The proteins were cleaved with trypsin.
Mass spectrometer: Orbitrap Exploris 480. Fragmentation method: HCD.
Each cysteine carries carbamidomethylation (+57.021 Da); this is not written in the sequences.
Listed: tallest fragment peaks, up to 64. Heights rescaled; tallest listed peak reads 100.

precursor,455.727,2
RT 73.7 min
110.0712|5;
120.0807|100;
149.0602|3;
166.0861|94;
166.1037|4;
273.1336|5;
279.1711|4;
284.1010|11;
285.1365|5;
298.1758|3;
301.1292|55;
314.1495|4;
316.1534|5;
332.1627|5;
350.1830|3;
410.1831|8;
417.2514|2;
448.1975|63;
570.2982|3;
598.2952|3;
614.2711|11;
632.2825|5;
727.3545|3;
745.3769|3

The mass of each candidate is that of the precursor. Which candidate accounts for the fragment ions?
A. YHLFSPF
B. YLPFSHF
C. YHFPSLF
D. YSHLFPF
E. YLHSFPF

C - YHFPSLF. Matched b and y ion counts: 3 for A, 2 for B, 5 for C, 2 for D and 2 for E.

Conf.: 99%
Annotation:
166.0861 y1+
279.1711 y2+
301.1292 b2+
448.1975 b3+
632.2825 b5+
614.2711 b5-H2O+
727.3545 b6-H2O+
285.1365 internal HF
298.1758 internal PSL
314.1495 internal FPS-H2O
332.1627 internal FPS
110.0712 Imm-H
120.0807 Imm-F